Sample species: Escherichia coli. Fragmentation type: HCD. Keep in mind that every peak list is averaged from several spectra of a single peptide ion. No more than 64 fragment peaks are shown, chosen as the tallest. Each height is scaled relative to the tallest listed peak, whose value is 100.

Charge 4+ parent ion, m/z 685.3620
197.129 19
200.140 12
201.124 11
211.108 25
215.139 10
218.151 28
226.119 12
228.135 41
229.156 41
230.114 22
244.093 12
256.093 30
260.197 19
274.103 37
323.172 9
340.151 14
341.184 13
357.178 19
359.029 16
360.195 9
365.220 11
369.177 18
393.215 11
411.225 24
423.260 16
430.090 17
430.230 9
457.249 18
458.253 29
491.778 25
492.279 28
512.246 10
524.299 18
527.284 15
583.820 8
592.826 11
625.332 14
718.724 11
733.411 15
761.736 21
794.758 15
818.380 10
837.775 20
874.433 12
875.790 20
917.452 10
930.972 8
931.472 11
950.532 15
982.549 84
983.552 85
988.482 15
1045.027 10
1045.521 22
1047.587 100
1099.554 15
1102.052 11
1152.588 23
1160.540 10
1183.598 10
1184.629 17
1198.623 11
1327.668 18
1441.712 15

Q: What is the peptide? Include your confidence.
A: {"LNEVEFRAEANPALHPGQSAAIYLK": 0.99}

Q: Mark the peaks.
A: 260.197 = y2 +LK; 423.260 = y3 +Y; 950.532 = y9; 1047.587 = y10 +P; 524.299 = y10^2; 592.826 = y11^2 +H; 733.411 = y14^2 +PAL; 718.724 = y20^3; 761.736 = y21^3 +E; 794.758 = y22^3 +V; 837.775 = y23^3 +E; 875.790 = y24^3 +N; 228.135 = b2 +LN; 357.178 = b3 +E; 1441.712 = b13; 1102.052 = b21^2; 583.820 = y11-H2O^2; 211.108 = b2-NH3; 340.151 = b3-NH3; 200.140 = a2; 230.114 = internal SAA; 512.246 = internal PGQSAA

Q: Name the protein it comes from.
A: Phenylalanine--tRNA ligase beta subunit (pheT, P07395), residues 631 to 655.